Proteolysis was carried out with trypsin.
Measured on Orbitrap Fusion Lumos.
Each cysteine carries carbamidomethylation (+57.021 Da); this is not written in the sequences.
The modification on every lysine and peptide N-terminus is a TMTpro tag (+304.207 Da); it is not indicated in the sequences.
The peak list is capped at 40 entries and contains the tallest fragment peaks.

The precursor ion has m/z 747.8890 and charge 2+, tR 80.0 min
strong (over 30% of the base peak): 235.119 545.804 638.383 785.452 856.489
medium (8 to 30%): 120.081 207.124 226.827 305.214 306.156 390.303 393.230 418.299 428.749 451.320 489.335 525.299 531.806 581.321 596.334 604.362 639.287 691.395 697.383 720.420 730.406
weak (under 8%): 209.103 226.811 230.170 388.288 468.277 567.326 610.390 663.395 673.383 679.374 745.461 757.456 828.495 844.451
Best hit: GYLFAPHAWE, probability 0.98
Monoisotopic mass: 1493.7628 Da
Bond coverage: 6 of 9
Measured neutral mass: 1493.763 Da
Labelled peaks:
856.49,b5
638.38,b3
785.45,b4
545.80,b7^2
235.12,PH internal
120.08,imm. F
207.12,PH-CO internal
525.30,b2
305.21,whole tag
306.16,APH internal
639.29,y5
581.32,b8^2
828.50,a5
757.46,a4
610.39,a3
209.10,HA internal